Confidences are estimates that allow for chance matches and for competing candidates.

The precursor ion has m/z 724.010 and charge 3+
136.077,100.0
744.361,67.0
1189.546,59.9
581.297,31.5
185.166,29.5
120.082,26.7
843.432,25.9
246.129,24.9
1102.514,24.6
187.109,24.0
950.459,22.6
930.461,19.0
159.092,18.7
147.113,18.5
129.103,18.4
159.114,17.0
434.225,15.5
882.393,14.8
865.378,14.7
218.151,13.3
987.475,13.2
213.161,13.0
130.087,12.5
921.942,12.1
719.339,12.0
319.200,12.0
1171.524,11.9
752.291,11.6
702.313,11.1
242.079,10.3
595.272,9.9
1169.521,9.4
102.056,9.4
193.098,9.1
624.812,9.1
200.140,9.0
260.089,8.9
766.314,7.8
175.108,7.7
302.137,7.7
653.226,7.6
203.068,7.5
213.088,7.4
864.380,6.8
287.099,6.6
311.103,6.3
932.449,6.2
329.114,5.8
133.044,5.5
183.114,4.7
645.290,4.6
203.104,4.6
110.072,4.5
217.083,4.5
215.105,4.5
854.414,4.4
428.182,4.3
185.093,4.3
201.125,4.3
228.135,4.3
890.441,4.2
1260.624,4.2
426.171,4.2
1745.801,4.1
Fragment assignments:
- 147.113: y(1)
- 218.151: y(2)
- 319.200: y(3)
- 434.225: y(4)
- 581.297: y(5)
- 744.361: y(6)
- 843.432: y(7)
- 930.461: y(8)
- 987.475: y(9)
- 1102.514: y(10)
- 1189.546: y(11)
- 595.272: y(11)^2
- 213.161: b(2)
- 719.339: b(7)
- 129.103: y(1)-H2O
- 130.087: y(1)-NH3
- 200.140: y(2)-H2O
- 201.125: y(2)-NH3
- 1171.524: y(11)-H2O
- 645.290: b(6)-NH3
- 702.313: b(7)-NH3
- 865.378: b(8)-NH3
- 185.166: a(2)
- 159.114: int. VS-CO
- 187.109: int. VS
- 203.068: int. SN[Deamidated]
- 215.105: int. VD
- 217.083: int. DT
- 242.079: int. SN[Deamidated]G-H2O
- 260.089: int. SN[Deamidated]G
- 287.099: int. DNG
- 302.137: int. VSN[Deamidated]
- 426.171: int. YFD
- 120.082: immonium F
- 136.077: immonium Y
Best match: IVDNGYGYVSN[Deamidated]GSVYFDTAK
Certainty: secure, 99%
Also possible: n/a
Modified residues: deamidation on N11 | Monoisotopic mass: 2168.9902 Da | Bonds covered: 13 of 19 | Protein match: Cysteine--tRNA ligase, cytoplasmic (CARS1, P49589) | Taxon: Homo sapiens | Precursor neutral mass: 2169.008 Da

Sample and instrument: Origin (species): Homo sapiens. Proteins were subjected to digestion with trypsin. The peptide ions were fragmented by HCD.